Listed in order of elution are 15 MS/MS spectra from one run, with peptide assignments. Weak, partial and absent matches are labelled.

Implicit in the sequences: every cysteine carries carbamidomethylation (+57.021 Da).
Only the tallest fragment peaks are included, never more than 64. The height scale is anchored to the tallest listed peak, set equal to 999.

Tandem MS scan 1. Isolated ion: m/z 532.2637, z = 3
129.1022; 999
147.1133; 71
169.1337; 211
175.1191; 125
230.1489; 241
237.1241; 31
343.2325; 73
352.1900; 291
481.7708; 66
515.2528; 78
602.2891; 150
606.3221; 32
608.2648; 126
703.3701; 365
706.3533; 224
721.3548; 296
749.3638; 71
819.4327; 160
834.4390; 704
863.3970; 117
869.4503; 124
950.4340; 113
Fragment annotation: no ion series assigned
Best candidate: unknown

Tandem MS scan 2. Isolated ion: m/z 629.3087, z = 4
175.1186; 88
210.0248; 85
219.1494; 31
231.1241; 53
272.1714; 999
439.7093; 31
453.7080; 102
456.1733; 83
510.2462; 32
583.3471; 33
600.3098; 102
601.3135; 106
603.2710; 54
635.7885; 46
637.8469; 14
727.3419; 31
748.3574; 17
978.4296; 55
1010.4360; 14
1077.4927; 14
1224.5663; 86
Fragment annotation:
  175.1186 y1
  272.1714 y2
  727.3419 y6
  748.3574 y13++
  453.7080 b8++
  510.2462 b9++
  456.1733 int(PEND)
Best candidate: KHTSDEAHIFVGVQTHPENDPR
Probability: 60%

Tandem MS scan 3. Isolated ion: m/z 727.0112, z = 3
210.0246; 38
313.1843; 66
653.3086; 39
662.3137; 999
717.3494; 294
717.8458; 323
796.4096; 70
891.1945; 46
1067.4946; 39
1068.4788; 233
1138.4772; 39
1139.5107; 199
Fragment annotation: no ion series assigned
Best candidate: no confident match

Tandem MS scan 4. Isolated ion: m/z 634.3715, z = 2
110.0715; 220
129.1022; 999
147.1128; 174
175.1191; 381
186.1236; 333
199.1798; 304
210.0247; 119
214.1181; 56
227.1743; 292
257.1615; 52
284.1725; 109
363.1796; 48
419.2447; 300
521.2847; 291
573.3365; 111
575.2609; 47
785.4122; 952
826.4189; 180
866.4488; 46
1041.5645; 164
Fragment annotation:
  175.1191 y1
  573.3365 y5
  785.4122 y7
  1041.5645 y10
  521.2847 y10++
  227.1743 b2
  199.1798 a2
  186.1236 int(GK)
  257.1615 int(AGK)
Best candidate: LLAGKPDEGVIR
Probability: 85%

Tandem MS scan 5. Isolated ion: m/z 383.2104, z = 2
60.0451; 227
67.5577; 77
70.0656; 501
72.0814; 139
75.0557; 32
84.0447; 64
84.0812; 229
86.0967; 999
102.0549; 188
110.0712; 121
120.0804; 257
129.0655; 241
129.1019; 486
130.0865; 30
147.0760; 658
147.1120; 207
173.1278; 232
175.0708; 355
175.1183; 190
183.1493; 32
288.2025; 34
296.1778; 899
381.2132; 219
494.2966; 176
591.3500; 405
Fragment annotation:
  147.1120 y1
  381.2132 y3
  494.2966 y4
  591.3500 y5
  296.1778 y5++
  175.0708 b2
  129.1019 y1-H2O
  130.0865 y1-NH3
  60.0451 a1
  147.0760 a2
  70.0656 imm(P)
  84.0812 imm(K-NH3)
  86.0967 imm(L/I)
  120.0804 imm(F)
Best candidate: SSPLSFK
Probability: 75%

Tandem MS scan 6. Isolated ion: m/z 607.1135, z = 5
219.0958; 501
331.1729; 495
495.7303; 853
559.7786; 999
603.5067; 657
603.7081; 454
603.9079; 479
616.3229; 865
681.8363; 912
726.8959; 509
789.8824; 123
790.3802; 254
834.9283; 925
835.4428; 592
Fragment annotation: no ion series assigned
Best candidate: not identified

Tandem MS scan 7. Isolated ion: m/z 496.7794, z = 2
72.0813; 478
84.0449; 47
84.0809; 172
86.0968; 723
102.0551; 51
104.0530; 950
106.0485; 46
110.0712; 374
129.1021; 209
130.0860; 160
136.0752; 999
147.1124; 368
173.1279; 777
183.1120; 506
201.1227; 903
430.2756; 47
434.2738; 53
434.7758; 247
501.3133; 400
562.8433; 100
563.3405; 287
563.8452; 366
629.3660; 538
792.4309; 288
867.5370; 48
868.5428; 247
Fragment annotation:
  430.2756 y4
  501.3133 y5
  629.3660 y6
  792.4309 y7
  201.1227 b2
  183.1120 b2-H2O
  173.1279 a2
  84.0449 imm(Q-NH3)
  86.0968 imm(L/I)
  136.0752 imm(Y)
Best candidate: SLYQAALAR
Probability: 85%

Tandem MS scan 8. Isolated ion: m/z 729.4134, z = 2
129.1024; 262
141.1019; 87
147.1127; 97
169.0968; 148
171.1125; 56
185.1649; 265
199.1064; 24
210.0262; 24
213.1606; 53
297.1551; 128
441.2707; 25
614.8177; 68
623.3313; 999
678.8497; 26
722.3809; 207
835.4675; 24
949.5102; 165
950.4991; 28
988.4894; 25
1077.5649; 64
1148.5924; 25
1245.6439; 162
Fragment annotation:
  147.1127 y1
  722.3809 y6
  835.4675 y7
  949.5102 y8
  1077.5649 y9
  1148.5924 y10
  1245.6439 y11
  623.3313 y11++
  213.1606 b2
  129.1024 y1-H2O
  614.8177 y11-NH3++
  185.1649 a2
  141.1019 int(PA-CO)
  169.0968 int(PA)
  297.1551 int(PAQ)
Best candidate: LVPAQNLTQAFQK
Probability: 90%

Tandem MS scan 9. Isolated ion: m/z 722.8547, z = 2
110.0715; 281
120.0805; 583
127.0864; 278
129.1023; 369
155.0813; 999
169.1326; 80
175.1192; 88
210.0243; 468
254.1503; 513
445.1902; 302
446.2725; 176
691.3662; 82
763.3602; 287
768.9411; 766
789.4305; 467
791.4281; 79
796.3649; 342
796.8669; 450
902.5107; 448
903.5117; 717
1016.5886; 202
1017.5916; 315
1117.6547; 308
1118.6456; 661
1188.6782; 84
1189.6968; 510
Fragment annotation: no ion series assigned
Best candidate: none found

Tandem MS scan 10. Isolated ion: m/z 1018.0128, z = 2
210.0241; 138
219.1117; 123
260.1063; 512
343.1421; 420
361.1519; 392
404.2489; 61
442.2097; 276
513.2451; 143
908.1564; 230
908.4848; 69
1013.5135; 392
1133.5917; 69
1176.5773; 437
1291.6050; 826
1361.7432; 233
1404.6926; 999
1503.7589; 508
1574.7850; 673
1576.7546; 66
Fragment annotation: no ion series assigned
Best candidate: unknown

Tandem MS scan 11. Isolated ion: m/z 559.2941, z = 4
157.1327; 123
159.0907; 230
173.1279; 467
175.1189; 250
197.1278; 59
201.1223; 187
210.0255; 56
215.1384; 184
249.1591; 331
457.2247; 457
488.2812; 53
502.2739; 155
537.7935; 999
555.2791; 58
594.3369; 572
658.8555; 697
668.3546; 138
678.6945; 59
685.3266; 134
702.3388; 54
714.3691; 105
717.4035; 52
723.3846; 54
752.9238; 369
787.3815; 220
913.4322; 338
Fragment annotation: no ion series assigned
Best candidate: no confident match

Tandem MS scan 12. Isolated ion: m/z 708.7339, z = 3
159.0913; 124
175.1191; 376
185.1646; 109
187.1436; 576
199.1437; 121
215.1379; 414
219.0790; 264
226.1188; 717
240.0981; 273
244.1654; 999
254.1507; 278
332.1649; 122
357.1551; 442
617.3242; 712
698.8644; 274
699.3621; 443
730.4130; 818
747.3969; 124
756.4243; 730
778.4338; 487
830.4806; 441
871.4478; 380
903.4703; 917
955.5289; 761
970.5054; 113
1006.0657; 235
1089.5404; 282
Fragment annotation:
  756.4243 y8
  871.4478 y9
  970.5054 y10
  778.4338 y16++
  1006.0657 y21++
  215.1379 b2
  955.5289 b10
  254.1507 b3-H2O
  187.1436 a2
  244.1654 a3
Best candidate: LTGPSLSSLVAKVDPAADAALK
Probability: 90%

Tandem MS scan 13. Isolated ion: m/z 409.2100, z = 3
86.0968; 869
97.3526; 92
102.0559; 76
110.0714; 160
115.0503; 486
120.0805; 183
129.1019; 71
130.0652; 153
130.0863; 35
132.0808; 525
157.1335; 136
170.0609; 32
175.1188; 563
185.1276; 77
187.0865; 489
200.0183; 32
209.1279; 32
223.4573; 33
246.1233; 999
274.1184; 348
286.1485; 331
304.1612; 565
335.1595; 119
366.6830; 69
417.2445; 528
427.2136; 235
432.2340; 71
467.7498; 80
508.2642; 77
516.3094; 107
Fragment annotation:
  175.1188 y1
  304.1612 y2
  417.2445 y3
  209.1279 y3++
  516.3094 y4
  286.1485 y2-H2O
  86.0968 imm(L/I)
  102.0559 imm(E)
Best candidate: NPSNPAEVIER
Probability: 55%

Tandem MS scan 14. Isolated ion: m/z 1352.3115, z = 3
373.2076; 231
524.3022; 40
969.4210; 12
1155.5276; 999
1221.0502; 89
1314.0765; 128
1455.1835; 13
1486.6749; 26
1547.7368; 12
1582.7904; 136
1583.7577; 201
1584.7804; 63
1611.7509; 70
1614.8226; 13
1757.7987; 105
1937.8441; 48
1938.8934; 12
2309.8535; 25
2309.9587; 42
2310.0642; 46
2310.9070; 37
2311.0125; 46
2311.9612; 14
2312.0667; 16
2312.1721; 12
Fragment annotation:
  373.2076 y3
  2310.0642 y20
  1155.5276 y20++
  1221.0502 y21++
  1455.1835 y26++
  1547.7368 y28++
  1611.7509 y30++
  524.3022 b5-H2O
Best candidate: IIESVYQGAGQLAVNAMPPTQWSYDDSIKDAAFDPEK
Probability: 60%

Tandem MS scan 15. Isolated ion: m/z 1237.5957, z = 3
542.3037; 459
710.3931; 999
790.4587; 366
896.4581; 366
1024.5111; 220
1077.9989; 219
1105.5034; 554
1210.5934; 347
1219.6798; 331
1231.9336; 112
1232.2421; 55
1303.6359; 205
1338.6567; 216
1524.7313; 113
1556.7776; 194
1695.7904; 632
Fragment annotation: no ion series assigned
Best candidate: no peptide assigned
Seems to contain ions of: LGMTFDIGNWQWQGEPAPQAAR (2+), giving y5 542.3037, y7 710.3931, y9 896.4581, y10 1024.5111, y11 1210.5934, y12 1338.6567, y13 1524.7313, y15 1695.7904

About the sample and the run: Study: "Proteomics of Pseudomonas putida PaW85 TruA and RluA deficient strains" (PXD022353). The sample was prepared from Pseudomonas putida KT2440. Sample conditions: strain: PaW85 (KT2440 isogenic); material: whole cells; genotype: truA deletion; medium: M9 glucose + casamino acids; time: mid-log phase. Proteolysis: trypsin. Measurements were performed with LTQ Orbitrap XL as the instrument.